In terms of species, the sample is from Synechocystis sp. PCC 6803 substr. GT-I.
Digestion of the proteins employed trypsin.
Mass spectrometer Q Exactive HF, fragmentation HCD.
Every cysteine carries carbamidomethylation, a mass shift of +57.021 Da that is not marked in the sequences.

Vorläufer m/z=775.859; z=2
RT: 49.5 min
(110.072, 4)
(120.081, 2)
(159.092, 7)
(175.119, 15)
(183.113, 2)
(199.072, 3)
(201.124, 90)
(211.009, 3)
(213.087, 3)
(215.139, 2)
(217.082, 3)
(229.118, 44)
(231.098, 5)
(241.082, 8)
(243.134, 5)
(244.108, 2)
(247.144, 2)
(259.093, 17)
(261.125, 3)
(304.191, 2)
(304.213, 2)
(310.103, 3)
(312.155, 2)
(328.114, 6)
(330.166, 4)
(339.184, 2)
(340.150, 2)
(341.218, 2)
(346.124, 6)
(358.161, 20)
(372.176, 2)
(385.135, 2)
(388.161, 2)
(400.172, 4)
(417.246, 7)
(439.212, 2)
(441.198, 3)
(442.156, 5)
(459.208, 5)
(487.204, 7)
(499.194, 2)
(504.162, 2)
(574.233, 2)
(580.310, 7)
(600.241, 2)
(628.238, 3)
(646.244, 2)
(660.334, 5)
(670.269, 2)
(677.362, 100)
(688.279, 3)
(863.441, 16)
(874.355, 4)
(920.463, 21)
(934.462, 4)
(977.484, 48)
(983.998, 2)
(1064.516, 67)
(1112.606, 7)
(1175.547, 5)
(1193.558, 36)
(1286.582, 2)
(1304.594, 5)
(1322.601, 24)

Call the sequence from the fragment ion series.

The 2+ precursor ion, m/z 775.859, has neutral mass 1549.703 Da.

Starting from water plus a proton (19.018), the y series reads from the C-terminus:
y1 175.119: +156.101 = R
y3 417.246: +242.127 = a gap that could be E + L/I, or K + N
y4 580.310: +163.064 = Y
y5 677.362: +97.052 = P
y6 863.441: +186.079 = W
y7 920.463: +57.022 = G
y8 977.484: +57.021 = G
y9 1064.516: +87.032 = S
y10 1193.558: +129.042 = E
y11 1322.601: +129.043 = E
Last y ion to whole peptide (MH+): 228.11 = a gap that could be D + L/I, or E + V, or M + P

b series (read from the N-terminus; start 1.007, a proton):
b2 229.118: +228.111 = a gap that could be D + L/I, or E + V, or M + P
b3 358.161: +129.043 = E
b4 487.204: +129.043 = E
b5 574.233: +87.029 = S
b ion 688.279: +114.046 = tentatively N, or G + G
b ion 874.355: +186.076 = W

Sequence with mass gaps: (228.111 Da)EESGGWPY(242.127 Da)R.

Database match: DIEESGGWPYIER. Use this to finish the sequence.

The gap of 228.111 is DI, calculated 228.111.
The gap of 242.127 is IE, calculated 242.127.
Total: 1549.705 Da calculated, 1549.703 Da from the precursor.

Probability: 99%
Peak identities:
677.36  y5
201.12  a2
1064.52  y9
977.48  y8
229.12  b2
1193.56  y10
1322.60  y11
920.46  y7
358.16  b3
259.09  internal EE
863.44  y6
175.12  y1
241.08  internal EE-H2O
487.20  b4
417.25  y3
159.09  W immonium
580.31  y4
328.11  internal EES-H2O
346.12  internal EES
660.33  y5-NH3
243.13  internal IE
231.10  internal EE-CO
1175.55  y10-H2O
1304.59  y11-H2O
459.21  a4
874.36  b8
330.17  a3
217.08  internal ES
688.28  b7
261.13  internal PY
199.07  internal ES-H2O
388.16  internal SGGW
340.15  b3-H2O
215.14  internal IE-CO
372.18  internal IEE
670.27  b7-H2O
244.11  internal GW
574.23  b5